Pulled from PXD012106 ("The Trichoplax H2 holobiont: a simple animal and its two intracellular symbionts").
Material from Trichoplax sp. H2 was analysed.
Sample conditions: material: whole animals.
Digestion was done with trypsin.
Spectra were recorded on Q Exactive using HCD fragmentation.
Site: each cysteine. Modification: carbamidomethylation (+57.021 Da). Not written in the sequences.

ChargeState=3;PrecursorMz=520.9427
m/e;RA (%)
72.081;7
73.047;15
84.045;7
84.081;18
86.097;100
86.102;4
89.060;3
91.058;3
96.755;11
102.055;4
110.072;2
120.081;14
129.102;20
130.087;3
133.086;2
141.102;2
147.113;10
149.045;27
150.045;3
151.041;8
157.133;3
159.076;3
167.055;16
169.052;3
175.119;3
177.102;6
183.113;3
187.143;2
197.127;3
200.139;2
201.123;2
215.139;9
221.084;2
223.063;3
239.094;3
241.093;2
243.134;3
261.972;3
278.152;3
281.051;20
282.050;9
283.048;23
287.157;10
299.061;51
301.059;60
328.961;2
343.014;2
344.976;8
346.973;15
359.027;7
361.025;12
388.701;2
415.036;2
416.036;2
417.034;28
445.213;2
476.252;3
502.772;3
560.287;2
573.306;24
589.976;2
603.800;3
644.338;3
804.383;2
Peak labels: 84.045 -> E-18 immonium; 84.081 -> K-17 immonium; 86.097 -> L/I immonium; 102.055 -> E immonium; 129.102 -> y1-18; 130.087 -> y1-17; 147.113 -> y1; 278.152 -> y2; 287.157 -> y5(2+); 476.252 -> y4; 573.306 -> y5; 644.338 -> y6; 804.383 -> b7
Proposed peptide: M[Oxidation]QKEISALAPPTMK, 90%
Modified residues: oxidation on M1
Formula: C67H117N17O21S2
Calculated mass: 1559.8051 Da
Explained intensity: 32%
Backbone bonds with an ion: 6 of 13
From protein: Non-muscle actin 6.2 (TRIADDRAFT_63375, B3S5E4)
Protein positions: 314-327
Observed mass: 1559.806 Da